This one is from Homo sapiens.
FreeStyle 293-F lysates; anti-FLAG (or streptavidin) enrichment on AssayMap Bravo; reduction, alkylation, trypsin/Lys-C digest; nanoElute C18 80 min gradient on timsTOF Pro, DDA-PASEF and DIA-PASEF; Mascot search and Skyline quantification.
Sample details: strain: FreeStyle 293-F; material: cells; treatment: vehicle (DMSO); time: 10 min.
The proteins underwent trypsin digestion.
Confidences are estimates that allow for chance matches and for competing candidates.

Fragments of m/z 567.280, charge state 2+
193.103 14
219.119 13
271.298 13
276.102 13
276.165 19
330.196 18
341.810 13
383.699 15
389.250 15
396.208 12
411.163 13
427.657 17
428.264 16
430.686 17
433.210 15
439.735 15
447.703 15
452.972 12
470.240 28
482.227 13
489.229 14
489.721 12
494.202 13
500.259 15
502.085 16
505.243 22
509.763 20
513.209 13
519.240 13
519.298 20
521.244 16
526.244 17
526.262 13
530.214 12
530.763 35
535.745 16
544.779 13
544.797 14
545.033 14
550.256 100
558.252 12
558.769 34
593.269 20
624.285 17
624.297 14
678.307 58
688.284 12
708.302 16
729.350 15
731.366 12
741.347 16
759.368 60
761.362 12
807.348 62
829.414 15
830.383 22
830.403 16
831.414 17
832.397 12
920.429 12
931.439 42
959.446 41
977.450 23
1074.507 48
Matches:
1) (+57.02)-RLESSEAER (0.50)
2) something else (0.50)
Observed mass: 1132.545 Da
Assigned peaks:
y7	807.35
b6	759.37
y6	678.31
b8	959.45
precursor-17^2	558.77
a3	428.26
b6-18	741.35
b7	830.40
b4-17	526.26
y8	920.43
a6	731.37